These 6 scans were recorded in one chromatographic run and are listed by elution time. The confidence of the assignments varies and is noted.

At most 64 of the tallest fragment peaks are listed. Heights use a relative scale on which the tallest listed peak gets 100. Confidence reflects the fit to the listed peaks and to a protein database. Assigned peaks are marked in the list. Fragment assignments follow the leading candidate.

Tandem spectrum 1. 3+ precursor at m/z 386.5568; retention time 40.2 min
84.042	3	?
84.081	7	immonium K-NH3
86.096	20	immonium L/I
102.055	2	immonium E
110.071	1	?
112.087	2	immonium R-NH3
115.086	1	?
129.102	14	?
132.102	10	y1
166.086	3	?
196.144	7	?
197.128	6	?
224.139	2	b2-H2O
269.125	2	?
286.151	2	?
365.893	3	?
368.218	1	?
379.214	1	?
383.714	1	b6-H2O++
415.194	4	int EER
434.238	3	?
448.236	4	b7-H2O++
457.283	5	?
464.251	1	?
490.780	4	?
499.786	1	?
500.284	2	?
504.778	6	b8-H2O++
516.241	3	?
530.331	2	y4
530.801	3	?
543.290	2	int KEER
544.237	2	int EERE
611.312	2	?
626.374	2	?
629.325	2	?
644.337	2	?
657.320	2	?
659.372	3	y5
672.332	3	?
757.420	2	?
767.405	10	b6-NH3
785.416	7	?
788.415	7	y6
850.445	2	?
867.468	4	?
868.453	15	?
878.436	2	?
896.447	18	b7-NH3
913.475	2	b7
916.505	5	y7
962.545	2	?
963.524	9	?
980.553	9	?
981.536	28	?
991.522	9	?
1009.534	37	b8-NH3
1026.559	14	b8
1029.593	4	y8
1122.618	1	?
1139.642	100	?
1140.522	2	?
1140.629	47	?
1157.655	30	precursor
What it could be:
* QLKEERELL [high]

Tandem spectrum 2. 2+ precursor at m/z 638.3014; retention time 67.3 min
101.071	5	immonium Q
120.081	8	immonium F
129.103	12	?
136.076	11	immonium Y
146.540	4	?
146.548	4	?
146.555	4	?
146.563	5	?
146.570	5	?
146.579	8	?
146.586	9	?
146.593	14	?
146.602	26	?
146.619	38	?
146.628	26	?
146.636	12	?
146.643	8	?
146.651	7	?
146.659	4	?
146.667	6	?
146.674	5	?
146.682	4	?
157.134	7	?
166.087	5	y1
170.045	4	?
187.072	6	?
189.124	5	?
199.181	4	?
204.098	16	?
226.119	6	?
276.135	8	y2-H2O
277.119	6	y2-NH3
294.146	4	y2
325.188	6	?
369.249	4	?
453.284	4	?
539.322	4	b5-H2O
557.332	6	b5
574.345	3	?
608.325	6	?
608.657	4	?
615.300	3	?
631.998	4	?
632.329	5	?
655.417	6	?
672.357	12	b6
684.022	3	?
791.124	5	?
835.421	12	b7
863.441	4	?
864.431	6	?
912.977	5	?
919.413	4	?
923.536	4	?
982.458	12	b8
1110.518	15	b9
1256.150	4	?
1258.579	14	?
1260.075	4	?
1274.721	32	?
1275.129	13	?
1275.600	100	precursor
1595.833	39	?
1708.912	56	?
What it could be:
* KLSDLDYM(+15.99)QF [fairly high]

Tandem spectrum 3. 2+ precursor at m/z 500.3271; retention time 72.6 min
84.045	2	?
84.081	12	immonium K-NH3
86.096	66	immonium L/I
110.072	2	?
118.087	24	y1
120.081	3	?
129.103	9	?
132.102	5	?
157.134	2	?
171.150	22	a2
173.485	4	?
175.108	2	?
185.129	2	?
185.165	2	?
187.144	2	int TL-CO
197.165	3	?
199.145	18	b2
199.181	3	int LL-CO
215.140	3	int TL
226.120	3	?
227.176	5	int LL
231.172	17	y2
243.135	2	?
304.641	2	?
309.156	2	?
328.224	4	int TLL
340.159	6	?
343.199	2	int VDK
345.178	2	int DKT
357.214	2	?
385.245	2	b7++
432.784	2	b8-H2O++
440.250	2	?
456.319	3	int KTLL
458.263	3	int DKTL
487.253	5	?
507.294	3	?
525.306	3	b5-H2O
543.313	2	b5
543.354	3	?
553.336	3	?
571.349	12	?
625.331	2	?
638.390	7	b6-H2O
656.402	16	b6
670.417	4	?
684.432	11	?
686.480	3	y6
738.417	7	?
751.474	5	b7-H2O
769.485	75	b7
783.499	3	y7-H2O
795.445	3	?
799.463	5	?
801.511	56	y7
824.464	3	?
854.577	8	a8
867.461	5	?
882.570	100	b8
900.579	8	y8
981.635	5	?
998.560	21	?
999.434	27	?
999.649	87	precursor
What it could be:
* VVDKTLLLV [high]

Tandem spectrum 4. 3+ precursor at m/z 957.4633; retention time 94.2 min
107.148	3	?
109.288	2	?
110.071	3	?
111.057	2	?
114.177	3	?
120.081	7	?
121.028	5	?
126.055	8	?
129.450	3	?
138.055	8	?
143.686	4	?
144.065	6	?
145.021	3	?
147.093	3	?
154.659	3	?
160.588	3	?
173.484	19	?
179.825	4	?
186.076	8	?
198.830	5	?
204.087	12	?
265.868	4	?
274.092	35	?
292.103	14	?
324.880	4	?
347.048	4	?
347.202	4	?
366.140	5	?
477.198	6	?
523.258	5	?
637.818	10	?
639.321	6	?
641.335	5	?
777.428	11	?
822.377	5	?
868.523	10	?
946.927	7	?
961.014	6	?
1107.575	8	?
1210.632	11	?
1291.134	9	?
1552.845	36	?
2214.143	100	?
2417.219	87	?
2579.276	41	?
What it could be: no confident match

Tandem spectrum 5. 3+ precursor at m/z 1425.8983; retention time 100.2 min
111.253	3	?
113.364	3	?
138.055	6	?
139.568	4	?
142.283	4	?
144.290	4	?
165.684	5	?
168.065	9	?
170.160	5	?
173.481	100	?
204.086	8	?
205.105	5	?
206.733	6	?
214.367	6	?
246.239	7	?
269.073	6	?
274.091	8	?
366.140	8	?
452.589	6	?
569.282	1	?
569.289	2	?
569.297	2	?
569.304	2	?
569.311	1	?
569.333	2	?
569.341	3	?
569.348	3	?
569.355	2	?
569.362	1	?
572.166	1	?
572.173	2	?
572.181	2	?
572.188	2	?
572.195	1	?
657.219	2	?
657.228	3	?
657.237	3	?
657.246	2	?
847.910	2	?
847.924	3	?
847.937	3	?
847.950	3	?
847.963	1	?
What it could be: unidentified

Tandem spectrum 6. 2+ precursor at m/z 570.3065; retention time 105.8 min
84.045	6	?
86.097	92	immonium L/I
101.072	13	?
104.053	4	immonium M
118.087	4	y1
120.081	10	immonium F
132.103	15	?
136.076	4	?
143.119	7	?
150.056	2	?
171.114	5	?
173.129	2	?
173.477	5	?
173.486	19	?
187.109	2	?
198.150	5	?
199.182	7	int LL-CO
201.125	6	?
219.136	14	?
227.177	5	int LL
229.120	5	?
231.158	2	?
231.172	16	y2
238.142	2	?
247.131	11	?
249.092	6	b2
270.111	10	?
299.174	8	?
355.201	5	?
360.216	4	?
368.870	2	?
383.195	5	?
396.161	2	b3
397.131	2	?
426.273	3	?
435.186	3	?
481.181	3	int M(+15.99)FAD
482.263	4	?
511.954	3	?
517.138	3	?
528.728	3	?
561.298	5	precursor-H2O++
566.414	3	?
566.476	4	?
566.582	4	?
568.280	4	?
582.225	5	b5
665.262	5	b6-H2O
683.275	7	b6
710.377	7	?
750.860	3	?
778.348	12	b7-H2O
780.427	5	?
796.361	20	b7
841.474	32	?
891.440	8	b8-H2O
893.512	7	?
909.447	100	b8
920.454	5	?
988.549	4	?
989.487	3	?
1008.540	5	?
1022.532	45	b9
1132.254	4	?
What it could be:
* TM(+15.99)FADTLLIV [high]
Probable second peptide in the scan: GLQPGDIVLDL, 2+, precursor 570.32. Ions: y1 (132.103), b2 (171.114), y2 (247.131), b3 (299.174), y3 (360.216), b6 (568.280), b8 (780.427), y8 (841.474), b9 (893.512), b10 (1008.540)

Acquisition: The sample was sourced from Homo sapiens. The sample: run type: fraction series; strain: SK-N-MC expressing HLA-A*02:01; material: cells; health: Ewing sarcoma; treatment: untreated; extract: HLA class I peptides (bb7.2 immunoprecipitation); fraction: 8. No enzymatic digestion preceded the measurement of these peptides. Mass spectrometer used: Orbitrap Fusion.